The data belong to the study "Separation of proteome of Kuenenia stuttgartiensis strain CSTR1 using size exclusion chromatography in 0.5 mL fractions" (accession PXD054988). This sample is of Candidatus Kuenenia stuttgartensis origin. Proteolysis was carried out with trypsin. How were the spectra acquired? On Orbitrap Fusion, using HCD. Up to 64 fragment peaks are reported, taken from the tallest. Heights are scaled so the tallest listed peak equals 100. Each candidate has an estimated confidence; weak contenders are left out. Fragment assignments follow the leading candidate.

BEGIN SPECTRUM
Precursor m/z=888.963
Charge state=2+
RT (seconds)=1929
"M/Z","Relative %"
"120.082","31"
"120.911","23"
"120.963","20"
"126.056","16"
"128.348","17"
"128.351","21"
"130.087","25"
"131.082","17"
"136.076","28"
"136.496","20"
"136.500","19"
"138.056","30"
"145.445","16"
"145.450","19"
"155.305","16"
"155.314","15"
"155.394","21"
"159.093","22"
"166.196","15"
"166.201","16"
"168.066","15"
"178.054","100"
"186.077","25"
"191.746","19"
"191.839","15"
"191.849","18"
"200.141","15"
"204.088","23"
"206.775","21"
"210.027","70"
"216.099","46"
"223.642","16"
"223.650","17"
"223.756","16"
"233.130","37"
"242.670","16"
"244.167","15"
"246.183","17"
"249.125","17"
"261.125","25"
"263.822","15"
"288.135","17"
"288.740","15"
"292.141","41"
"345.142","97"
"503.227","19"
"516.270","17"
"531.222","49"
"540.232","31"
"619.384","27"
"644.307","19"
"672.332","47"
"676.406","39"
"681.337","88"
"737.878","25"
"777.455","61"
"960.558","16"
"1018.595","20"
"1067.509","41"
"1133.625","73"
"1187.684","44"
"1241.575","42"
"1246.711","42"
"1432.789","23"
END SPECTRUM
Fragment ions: 246.183 [y2], 619.384 [y5], 676.406 [y6], 777.455 [y7], 1018.595 [y9], 1133.625 [y10], 1246.711 [y11], 1432.789 [y12], 216.099 [b2], 345.142 [b3], 531.222 [b4], 644.307 [b5], 130.087 [y1-NH3], 131.082 [a1], 503.227 [a4], 136.076 [imm. Y], 159.093 [imm. W]
Sequence: (cam)-TGEWLDQLTGPYIVK - likely
Measured neutral mass: 1775.911 Da